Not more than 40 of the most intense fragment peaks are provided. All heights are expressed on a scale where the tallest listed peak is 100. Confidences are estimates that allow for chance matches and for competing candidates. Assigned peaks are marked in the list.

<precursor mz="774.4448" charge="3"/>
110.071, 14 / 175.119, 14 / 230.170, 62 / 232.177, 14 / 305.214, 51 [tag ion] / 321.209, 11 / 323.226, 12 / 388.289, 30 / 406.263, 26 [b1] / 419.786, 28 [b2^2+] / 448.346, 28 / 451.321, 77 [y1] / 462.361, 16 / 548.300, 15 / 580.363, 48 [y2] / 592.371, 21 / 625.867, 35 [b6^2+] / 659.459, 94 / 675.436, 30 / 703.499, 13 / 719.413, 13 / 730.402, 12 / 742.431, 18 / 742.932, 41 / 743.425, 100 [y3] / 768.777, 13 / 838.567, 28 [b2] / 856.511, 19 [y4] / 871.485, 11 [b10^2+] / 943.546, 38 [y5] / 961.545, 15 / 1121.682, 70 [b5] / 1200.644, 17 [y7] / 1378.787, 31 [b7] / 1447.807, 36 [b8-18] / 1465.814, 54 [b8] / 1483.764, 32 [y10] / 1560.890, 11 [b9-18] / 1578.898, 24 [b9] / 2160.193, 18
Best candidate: (tmtpro)-TK(tmtpro)PADEQSIYEK(tmtpro)
Estimated probability: 0.99
Mods: a TMTpro tag on the N-terminus, a TMTpro tag on K2 and a TMTpro tag on K12 | Chemical formula: C85[13C]21H172N18[15N]6O32 | Explained intensity: 59% | Bond coverage: 9 of 11 | Protein match: SWI/SNF-related matrix-associated actin-dependent regulator of chromatin subfamily A containing DEAD/H box 1 (Smarcad1, Q04692) | Location: 689-700 | Taxon: Mus musculus | Residues whose order the peaks leave open: P3-D5

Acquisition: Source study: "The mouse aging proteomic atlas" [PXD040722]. The analysed material came from Mus musculus. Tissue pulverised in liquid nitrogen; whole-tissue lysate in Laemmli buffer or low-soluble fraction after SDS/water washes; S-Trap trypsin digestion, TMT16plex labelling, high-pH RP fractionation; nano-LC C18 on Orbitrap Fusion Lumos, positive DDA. Experimental condition: strain: C57BL/6J; genotype: wild type; mixed in run: ages 6, 15, 24 and 30 months. The digest was prepared with trypsin. The instrument in this experiment was Orbitrap Fusion Lumos.